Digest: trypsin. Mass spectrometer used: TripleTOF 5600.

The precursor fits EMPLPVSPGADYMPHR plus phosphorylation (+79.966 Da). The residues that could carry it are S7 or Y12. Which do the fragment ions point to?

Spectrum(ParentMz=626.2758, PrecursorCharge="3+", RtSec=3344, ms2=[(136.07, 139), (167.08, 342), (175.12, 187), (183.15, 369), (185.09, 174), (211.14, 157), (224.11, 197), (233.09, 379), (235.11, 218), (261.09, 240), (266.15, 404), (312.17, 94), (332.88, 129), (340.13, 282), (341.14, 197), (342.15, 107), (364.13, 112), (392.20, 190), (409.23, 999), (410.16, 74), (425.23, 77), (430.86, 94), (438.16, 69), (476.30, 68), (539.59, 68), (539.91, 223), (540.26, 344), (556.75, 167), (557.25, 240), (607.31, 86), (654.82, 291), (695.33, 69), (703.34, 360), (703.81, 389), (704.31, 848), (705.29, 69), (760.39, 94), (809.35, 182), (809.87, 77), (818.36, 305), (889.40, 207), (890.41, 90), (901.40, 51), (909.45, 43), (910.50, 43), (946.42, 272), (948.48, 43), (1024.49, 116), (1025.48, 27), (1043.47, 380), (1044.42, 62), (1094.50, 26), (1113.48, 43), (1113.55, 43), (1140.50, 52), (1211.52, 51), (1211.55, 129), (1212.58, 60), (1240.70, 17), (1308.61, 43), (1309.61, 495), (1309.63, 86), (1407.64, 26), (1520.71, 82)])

Compatible with y5 at 703.34, y6 at 818.36 and y9 at 1043.47: S7. Not compatible: Y12. Modification site S7, peptide EMPLPVS[+79.9663]PGADYMPHR.

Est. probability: 99%
Ion assignments: 409.23 y3; 540.26 y4; 703.34 y5; 818.36 y6; 889.40 y7; 946.42 y8; 1043.47 y9; 261.09 b2; 392.20 y3-NH3; 556.75 y10-H3PO4^2; 1211.55 y11-H3PO4; 1308.61 y12-H3PO4; 340.13 b3-H2O; 233.09 a2; 183.15 int(PL-CO); 211.14 int(PL); 341.14 int(PGAD); 364.13 int(PVS[+79.9663])